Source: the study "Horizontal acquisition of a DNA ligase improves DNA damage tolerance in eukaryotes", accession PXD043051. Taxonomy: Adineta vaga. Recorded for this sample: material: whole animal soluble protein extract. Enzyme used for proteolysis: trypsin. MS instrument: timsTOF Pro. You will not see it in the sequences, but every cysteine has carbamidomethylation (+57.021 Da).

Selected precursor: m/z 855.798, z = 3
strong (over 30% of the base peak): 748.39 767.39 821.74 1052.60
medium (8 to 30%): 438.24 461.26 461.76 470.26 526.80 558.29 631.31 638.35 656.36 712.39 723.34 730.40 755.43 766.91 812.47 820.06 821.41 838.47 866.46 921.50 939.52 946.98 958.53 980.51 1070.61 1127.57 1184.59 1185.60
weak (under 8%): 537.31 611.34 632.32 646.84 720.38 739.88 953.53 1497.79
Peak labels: y3 at 438.24, y4 at 537.31, y5 at 638.35, b6 at 656.36, y13-NH3²⁺ at 739.88, y13²⁺ at 748.39, b7 at 755.43, y6 at 767.39, b8-H2O at 838.47, y7 at 866.46, b9-H2O at 939.52, y8 at 980.51, b10-H2O at 1052.60, b10 at 1070.61, y9 at 1127.57, y10 at 1184.59, y10 13C at 1185.60
Best hit: LQVSEVVTTIPTIGFNVETVQYK
Confidence: secure, 99%
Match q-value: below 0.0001; Observed mass: 2564.372 Da